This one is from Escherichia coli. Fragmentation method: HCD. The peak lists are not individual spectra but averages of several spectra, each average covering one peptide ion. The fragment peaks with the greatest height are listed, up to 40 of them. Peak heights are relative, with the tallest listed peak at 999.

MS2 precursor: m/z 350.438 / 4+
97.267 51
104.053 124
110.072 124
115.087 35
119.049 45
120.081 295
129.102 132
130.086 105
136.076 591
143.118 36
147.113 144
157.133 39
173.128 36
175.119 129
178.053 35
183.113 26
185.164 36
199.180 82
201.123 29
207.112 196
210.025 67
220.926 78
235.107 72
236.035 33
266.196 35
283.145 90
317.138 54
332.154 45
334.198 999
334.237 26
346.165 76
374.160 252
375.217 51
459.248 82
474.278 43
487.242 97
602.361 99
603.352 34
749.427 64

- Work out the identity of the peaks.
  147.113 -> y1, 602.361 -> y5, 749.427 -> y6, 375.217 -> y6²⁺, 317.138 -> b2, 374.160 -> b3, 487.242 -> b4, 129.102 -> y1-H2O, 130.086 -> y1-NH3, 346.165 -> a3, 459.248 -> a4, 474.278 -> int. FGRL, 120.081 -> imm(F), 136.076 -> imm(Y)

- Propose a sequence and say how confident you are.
  RC[Carbamidomethyl]GLYFGRLEK (high)